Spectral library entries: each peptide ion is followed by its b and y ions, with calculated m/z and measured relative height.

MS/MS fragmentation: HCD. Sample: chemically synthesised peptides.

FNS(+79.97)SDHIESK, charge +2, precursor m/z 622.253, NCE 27
147.113=19 <y1>
234.145=100 <y2>
262.119=44 <b2>
363.187=41 <y3>
429.117=14 <b3>
476.271=21 <y4>
491.698=19 <y8^2+>
548.719=31 <y9^2+>
613.330=22 <y5>
631.176=13 <b5>
728.357=16 <y6>
768.235=11 <b6>
815.389=36 <y7>
881.319=19 <b7>
982.388=39 <y8>
1010.362=50 <b8>
1096.431=6 <y9>

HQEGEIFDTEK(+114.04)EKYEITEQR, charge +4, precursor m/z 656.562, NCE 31
175.119=5 <y1>
266.125=16 <b2>
267.138=3 <y4^2+>
291.119=4 <b5^2+>
303.178=16 <y2>
323.680=2 <y5^2+>
347.661=1 <b6^2+>
395.167=6 <b3>
421.196=3 <b7^2+>
432.220=11 <y3>
452.189=9 <b4>
469.733=2 <y7^2+>
529.233=2 <b9^2+>
533.268=41 <y4>
533.780=3 <y8^2+>
556.613=7 <y12^3+>
581.231=100 <b5>
594.955=2 <y13^3+>
598.301=5 <y9^2+>
643.978=7 <y14^3+>
646.352=27 <y5>
694.315=90 <b6>
719.370=32 <y10^2+>
774.357=2 <b18^3+>
775.394=25 <y6>
779.344=1 <b12^2+>
783.892=23 <y11^2+>
834.415=54 <y12^2+>
841.384=10 <b7>
843.392=3 <b13^2+>
891.929=82 <y13^2+>
924.924=2 <b14^2+>
938.458=16 <y7>
965.463=49 <y14^2+>
989.445=4 <b15^2+>
1022.005=2 <y15^2+>
1057.458=2 <b9>
1066.553=6 <y8>
1186.501=1 <b10>
1195.595=4 <y9>

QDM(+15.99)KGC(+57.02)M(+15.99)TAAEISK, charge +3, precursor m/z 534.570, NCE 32
147.113=28 <y1>
234.145=64 <y2>
244.093=5 <b2>
274.158=2 <y5^2+>
288.626=7 <b5^2+>
309.676=2 <y6^2+>
347.229=36 <y3>
360.200=1 <y7^2+>
391.128=3 <b3>
433.718=2 <y8^2+>
442.159=1 <b7^2+>
476.271=23 <y4>
513.733=5 <y9^2+>
528.201=2 <b9^2+>
547.309=100 <y5>
563.720=3 <b10^2+>
576.245=8 <b5>
606.292=12 <y11^2+>
618.346=78 <y6>
628.241=17 <b11^2+>
679.809=15 <y12^2+>
719.393=50 <y7>
728.299=3 <b13^2+>
736.275=3 <b6>
737.323=13 <y13^2+>
1026.459=1 <y9>
1083.481=6 <y10>
1255.475=1 <b11>

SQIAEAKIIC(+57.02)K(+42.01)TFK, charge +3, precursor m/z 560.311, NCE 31
147.113=8 <y1>
216.098=95 <b2>
294.181=9 <y2>
329.182=11 <b3>
395.229=8 <y3>
400.219=6 <b4>
419.728=1 <y6^2+>
540.318=19 <y8^2+>
565.334=8 <y4>
575.836=37 <y9^2+>
640.358=20 <y10^2+>
675.876=92 <y11^2+>
725.365=32 <y5>
732.418=100 <y12^2+>
796.447=1 <y13^2+>
838.449=55 <y6>
841.478=2 <b8>
951.533=55 <y7>
1079.628=15 <y8>
1150.665=10 <y9>
1279.708=4 <y10>
1350.745=2 <y11>

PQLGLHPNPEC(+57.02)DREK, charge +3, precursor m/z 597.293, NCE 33
147.113=25 <y1>
226.119=78 <b2>
323.687=14 <b6^2+>
339.203=12 <b3>
396.224=7 <b4>
429.235=25 <b8^2+>
432.257=19 <y3>
467.208=40 <y7^2+>
509.308=13 <b5>
524.230=5 <y8^2+>
572.756=44 <y9^2+>
622.298=4 <b11^2+>
641.286=20 <y10^2+>
646.367=38 <b6>
697.828=9 <y11^2+>
707.314=15 <y5>
726.338=33 <y12^2+>
782.880=74 <y13^2+>
836.357=9 <y6>
846.910=23 <y14^2+>
857.463=6 <b8>
933.409=100 <y7>
1047.452=18 <y8>
1144.505=81 <y9>
1281.564=4 <y10>

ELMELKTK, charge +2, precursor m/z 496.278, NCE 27
147.113=10 <y1>
243.134=34 <b2>
248.160=20 <y2>
309.695=2 <y5^2+>
374.174=9 <b3>
375.215=38 <y6^2+>
376.255=27 <y3>
431.757=16 <y7^2+>
489.340=49 <y4>
503.217=4 <b4>
616.301=1 <b5>
618.382=56 <y5>
749.423=100 <y6>
845.444=5 <b7>
862.507=4 <y7>

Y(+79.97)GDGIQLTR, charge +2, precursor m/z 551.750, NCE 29
175.119=18 <y1>
276.167=49 <y2>
301.058=31 <b2>
389.251=47 <y3>
416.085=8 <b3>
473.107=22 <b4>
517.309=100 <y4>
586.191=8 <b5>
630.393=16 <y5>
687.415=50 <y6>
714.249=5 <b6>
802.442=25 <y7>
827.333=1 <b7>
859.463=23 <y8>